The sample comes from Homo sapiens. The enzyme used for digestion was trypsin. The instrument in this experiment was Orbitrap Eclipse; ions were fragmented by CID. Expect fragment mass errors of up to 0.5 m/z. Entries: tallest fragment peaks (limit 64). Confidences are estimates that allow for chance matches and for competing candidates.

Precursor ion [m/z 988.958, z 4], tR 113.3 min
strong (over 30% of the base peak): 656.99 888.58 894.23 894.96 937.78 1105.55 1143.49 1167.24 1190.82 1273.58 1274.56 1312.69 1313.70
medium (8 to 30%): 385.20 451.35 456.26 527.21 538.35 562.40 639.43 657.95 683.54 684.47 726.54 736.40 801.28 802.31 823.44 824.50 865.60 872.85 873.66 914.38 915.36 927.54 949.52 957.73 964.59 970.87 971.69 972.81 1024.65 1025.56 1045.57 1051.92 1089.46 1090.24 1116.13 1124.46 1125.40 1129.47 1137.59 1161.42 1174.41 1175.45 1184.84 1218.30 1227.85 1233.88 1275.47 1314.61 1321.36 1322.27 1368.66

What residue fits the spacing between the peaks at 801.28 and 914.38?
Difference 113.10, in line with leucine or isoleucine (L/I) (residue mass 113.08).

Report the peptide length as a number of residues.
Length: 31 residues.

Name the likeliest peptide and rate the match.
[+42.0106]-AAAEAANC[+57.0215]IMEVSC[+57.0215]GQAESSEK[+304.2071]PNAEDM[+15.9949]TSK[+304.2071] [99%]

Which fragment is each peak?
{"385.20": "b4", "451.35": "y1", "456.26": "b5", "527.21": "b6", "538.35": "y2", "639.43": "y3", "656.99": "y9^2+", "801.28": "b8", "802.31": "b8 M+1", "894.23": "y19^3+", "914.38": "b9", "937.78": "y11^2+", "1024.65": "y13^2+", "1045.57": "b10 or y23-18^3+", "1124.46": "y15^2+", "1273.58": "b12", "1274.56": "b12 M+1", "1312.69": "y9", "1313.70": "y9 M+1", "1321.36": "b22^2+"}

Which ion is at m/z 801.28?
For m/z 801.28, the assignment is b8: the first 8 residues (AAAEAANC), charge 1+.